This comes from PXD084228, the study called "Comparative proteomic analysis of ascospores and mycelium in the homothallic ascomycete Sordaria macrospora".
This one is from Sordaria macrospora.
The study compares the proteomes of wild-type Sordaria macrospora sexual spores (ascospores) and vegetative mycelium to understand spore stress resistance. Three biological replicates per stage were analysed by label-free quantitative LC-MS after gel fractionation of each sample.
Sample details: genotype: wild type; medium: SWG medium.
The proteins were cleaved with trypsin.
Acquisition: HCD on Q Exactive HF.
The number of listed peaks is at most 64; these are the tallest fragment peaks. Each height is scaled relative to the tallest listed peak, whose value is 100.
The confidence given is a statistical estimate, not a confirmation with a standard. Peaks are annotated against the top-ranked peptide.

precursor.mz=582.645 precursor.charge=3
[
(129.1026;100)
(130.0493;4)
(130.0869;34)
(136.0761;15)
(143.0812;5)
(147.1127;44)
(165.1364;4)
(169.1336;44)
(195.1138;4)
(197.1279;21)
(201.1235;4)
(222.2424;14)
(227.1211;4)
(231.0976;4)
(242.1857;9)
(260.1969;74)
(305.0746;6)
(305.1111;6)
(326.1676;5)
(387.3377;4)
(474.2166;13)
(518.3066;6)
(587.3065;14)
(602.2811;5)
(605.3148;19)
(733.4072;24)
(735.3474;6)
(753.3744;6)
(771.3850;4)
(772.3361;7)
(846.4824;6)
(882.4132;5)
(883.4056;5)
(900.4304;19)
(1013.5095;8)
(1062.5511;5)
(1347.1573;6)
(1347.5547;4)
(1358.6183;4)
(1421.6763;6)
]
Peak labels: 129.1026 [y1-H2O], 130.0869 [y1-NH3], 147.1127 [y1], 169.1336 [PV-CO internal], 197.1279 [PV internal], 231.0976 [ET internal], 242.1857 [y2-H2O], 260.1969 [y2], 326.1676 [PVE internal], 474.2166 [KETD internal], 587.3065 [y5-H2O], 605.3148 [y5], 733.4072 [y6], 735.3474 [b13-NH3++], 753.3744 [b7-H2O], 771.3850 [b7], 846.4824 [y7], 882.4132 [b8-H2O], 883.4056 [b8-NH3], 900.4304 [b8], 1013.5095 [b9], 1062.5511 [y9], 1421.6763 [y12]
Peptide candidates:
  KPVEETSEIKETDLK (0.99)
Mods: none; Matched intensity: 82%; Bonds covered: 8 of 14; Precursor neutral mass: 1744.913 Da